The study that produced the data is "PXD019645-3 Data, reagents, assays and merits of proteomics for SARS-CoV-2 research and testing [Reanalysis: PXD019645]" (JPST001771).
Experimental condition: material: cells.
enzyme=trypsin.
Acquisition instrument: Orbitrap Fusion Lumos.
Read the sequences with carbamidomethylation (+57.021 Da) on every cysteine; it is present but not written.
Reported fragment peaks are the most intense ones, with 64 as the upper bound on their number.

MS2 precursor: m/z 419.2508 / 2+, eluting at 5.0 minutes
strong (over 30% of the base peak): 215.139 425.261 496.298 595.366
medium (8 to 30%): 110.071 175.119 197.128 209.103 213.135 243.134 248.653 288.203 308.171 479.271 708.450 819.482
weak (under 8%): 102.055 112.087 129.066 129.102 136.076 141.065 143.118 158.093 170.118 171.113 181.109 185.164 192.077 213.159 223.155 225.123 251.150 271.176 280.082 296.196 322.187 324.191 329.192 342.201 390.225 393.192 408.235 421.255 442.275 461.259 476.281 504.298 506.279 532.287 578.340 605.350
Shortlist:
1. ELVAHLR | 99%
Precursor error: +0.3 ppm; Explained intensity: 84%; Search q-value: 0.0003; Observed mass: 836.487 Da
Fragment assignments: 102.055: a1, 110.071: imm. H, 112.087: imm. R-NH3, 143.118: internal VA-CO, 158.093: y1-NH3, 171.113: internal VA, 175.119: y1, 181.109: internal AH-CO, 185.164: internal LV-CO, 209.103: internal AH, 213.159: internal LV, 215.139: a2, 223.155: internal HL-CO, 225.123: b2-H2O, 243.134: b2, 248.653: y4 2+, 251.150: internal HL, 271.176: y2-NH3, 288.203: y2, 308.171: internal VAH, 322.187: internal AHL, 324.191: b3-H2O, 342.201: b3, 408.235: y3-NH3, 421.255: internal LVAH, 425.261: y3, 479.271: y4-NH3, 496.298: y4, 532.287: b5-H2O, 578.340: y5-NH3, 595.366: y5, 708.450: y6